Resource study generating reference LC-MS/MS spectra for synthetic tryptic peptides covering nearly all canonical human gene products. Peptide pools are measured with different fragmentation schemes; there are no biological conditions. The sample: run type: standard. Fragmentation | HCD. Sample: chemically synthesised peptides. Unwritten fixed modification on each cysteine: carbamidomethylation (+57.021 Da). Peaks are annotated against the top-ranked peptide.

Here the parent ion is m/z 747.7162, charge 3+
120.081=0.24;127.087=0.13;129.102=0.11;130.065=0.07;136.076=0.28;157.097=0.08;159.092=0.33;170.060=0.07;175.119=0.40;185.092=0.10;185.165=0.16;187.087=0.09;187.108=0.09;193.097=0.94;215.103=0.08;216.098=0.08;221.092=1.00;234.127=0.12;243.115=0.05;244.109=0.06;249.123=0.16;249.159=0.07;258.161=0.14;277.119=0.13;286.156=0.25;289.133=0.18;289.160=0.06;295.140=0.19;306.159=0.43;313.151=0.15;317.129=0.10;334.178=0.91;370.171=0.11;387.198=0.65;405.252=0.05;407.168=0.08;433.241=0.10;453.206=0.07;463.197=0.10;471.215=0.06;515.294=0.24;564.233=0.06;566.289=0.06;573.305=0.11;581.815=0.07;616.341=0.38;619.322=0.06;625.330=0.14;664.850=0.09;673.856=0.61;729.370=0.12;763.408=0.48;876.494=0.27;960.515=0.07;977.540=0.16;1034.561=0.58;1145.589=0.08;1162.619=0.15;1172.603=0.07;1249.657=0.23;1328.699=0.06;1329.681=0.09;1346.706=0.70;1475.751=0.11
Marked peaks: 221.092 [b2], 193.097 [a2], 334.178 [b3], 1346.706 [y12], 387.198 [y3], 673.856 [y12++], 1034.561 [y9], 763.408 [y6], 175.119 [y1], 616.341 [y5], 159.092 [imm(W)], 136.076 [imm(Y)], 876.494 [y7], 286.156 [int. VW], 120.081 [imm(F)], 515.294 [y4], 1249.657 [y11], 295.140 [int. PSQ-H2O], 249.123 [int. FT], 977.540 [y8], 313.151 [int. PSQ], 1162.619 [y10], 625.330 [y11++], 258.161 [int. VW-CO], 277.119 [int. FE], 729.370 [y13-H2O++], 573.305 [y10-NH3++], 370.171 [y3-NH3], 1475.751 [y13], 185.092 [int. PS], 463.197 [int. WFE], 433.241 [b4], 664.850 [y12-H2O++], 1329.681 [y12-NH3], 157.097 [int. PS-CO], 216.098 [int. SQ], 1145.589 [y10-NH3], 581.815 [y10++], 960.515 [y8-NH3], 1328.699 [y12-H2O], 619.322 [b5], 405.252 [a4]
First choice: GYLVWFEPSQGTLFTKPDR [0.99]
Formula: C106H153N25O29; Explained intensity: 83%; Bond coverage: 16 of 18; Neutral mass: 2240.127 Da; Residues whose order the peaks leave open: G1-Y2, P17-D18